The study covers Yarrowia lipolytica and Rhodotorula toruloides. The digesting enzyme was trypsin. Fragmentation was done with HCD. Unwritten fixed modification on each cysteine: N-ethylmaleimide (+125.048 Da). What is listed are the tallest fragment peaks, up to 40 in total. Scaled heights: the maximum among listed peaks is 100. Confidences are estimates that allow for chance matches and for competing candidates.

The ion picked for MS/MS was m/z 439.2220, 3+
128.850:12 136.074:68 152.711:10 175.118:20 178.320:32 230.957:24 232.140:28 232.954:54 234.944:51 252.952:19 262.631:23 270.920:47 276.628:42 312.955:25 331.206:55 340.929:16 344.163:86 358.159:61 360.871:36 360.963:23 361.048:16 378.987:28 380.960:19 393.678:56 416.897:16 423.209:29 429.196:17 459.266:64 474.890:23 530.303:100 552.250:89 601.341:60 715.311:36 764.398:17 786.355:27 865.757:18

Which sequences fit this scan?
ERHEYAAQVGR
Confidence: very high, 99%

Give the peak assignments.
[(136.074, "imm Y"), (175.118, "y1"), (232.140, "y2"), (276.628, "b4(2+)"), (331.206, "y3"), (358.159, "b5(2+)"), (393.678, "b6(2+)"), (423.209, "b3"), (429.196, "b7(2+)"), (459.266, "y4"), (530.303, "y5"), (552.250, "b4"), (601.341, "y6"), (715.311, "b5"), (764.398, "y7"), (786.355, "b6")]

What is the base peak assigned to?
m/z 530.303 is identified as y5, representing the last 5 residues (AQVGR), charge 1+.

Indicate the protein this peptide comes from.
Anp1-domain containing protein (AAT19DRAFT_11339, A0A2S9ZXV0, Rhodotorula toruloides), residues 221 to 231; it is shared, with other genes numbering 3.